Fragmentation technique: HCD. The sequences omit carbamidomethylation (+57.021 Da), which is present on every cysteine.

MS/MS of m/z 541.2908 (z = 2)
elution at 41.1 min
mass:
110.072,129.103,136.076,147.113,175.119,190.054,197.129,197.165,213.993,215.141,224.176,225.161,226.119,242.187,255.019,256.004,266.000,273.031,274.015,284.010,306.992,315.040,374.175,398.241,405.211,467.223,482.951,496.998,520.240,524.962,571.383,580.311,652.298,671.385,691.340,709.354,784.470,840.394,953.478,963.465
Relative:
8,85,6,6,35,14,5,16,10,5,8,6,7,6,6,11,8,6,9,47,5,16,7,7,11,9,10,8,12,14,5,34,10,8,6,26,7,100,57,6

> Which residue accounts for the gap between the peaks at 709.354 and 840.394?
Delta = 131.040; match: methionine (M) (residue mass 131.040).

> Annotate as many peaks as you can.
{"136.076": "imm. Y", "175.119": "y1+", "224.176": "b2-H2O+", "225.161": "b2-NH3+", "242.187": "b2+", "374.175": "internal LME", "467.223": "y3+", "580.311": "y4+", "691.340": "y5-H2O+", "709.354": "y5+", "840.394": "y6+", "953.478": "y7+"}

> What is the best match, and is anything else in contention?
KLMELYER (0.99)

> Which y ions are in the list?
y1, y3, y4, y5, y6 and y7.

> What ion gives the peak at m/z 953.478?
Identity of m/z 953.478: y7+ - the last 7 residues (LMELYER), charge 1+.

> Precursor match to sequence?
Error in ppm: +3.0 (calculated m/z 541.2892).